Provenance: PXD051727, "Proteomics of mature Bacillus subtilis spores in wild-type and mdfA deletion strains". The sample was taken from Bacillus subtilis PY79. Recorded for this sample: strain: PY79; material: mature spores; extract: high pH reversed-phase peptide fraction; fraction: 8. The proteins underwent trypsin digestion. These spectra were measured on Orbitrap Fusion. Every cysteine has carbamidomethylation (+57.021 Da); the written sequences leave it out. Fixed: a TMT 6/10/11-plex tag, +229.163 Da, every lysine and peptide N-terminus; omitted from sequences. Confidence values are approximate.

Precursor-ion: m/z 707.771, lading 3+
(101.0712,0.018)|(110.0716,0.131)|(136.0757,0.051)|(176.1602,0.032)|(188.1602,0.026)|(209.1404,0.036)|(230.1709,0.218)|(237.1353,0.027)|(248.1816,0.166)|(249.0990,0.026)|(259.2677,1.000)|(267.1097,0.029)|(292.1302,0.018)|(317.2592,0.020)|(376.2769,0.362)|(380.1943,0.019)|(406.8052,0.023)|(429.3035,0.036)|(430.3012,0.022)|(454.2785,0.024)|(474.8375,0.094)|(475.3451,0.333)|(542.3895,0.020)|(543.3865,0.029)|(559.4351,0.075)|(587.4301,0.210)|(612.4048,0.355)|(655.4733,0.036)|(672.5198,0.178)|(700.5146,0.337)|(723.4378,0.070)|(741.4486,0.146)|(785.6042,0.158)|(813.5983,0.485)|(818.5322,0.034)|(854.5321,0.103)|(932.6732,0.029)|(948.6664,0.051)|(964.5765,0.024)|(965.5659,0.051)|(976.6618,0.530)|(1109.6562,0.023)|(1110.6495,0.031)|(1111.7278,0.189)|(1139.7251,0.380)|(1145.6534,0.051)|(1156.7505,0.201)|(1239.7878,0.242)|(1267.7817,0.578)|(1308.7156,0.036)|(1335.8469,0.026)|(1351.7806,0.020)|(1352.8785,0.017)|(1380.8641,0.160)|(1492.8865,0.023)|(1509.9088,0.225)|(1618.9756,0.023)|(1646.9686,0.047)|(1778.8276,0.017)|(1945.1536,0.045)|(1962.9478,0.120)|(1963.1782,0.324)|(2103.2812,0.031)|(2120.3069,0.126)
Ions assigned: y1 at 376.2769 | y2 at 475.3451 | y3 at 612.4048 | y4 at 741.4486 | y5 at 854.5321 | y7 at 1145.6534 | y8 at 1308.7156 | b1 at 587.4301 | b2 at 700.5146 | b3 at 813.5983 | b4 at 976.6618 | b5 at 1139.7251 | b6 at 1267.7817 | b7 at 1380.8641 | b8 at 1509.9088 | b9 at 1646.9686 | y4-18 at 723.4378 | y6-18 at 964.5765 | y6-17 at 965.5659 | b8-17 at 1492.8865 | a1 at 559.4351 | a2 at 672.5198 | a3 at 785.6042 | a4 at 948.6664 | a5 at 1111.7278 | a6 at 1239.7878 | a7 at 1352.8785 | a9 at 1618.9756 | int HV-28 at 209.1404 | int HV at 237.1353 | int EH-18 at 249.0990 | int EH at 267.1097 | int YQ at 292.1302 | int LEH at 380.1943 | Q immonium at 101.0712 | H immonium at 110.0716 | Y immonium at 136.0757 | intact tag at 230.1709
First choice: KIIYYQLEHVK, probability 99%
Explained intensity: 70% | Bond coverage: 10 of 10 | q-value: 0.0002 | From protein: Spore coat protein B (cotB, P07789) | Order not shown by the fragments: none